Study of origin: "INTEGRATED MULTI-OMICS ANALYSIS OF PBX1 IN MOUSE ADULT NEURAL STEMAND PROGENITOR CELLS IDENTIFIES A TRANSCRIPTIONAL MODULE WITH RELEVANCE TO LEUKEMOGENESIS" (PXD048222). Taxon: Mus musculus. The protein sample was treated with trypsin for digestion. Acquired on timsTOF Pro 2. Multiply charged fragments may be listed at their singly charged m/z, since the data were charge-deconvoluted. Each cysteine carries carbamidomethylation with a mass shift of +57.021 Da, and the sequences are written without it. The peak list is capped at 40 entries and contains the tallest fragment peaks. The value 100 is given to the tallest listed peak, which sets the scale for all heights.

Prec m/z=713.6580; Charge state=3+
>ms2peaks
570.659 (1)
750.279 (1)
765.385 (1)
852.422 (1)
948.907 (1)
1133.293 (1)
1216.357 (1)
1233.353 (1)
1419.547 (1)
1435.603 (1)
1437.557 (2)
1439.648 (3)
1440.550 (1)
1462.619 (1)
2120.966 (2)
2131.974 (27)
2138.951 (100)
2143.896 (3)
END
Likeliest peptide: ERGPSPEGSSSSESSPEHAPK
Assignment confidence: 0.60
Could also be: n/a
Neutral mass: 2137.952 Da
Labelled peaks:
y7: 765.385
y8: 852.422
p: 2138.951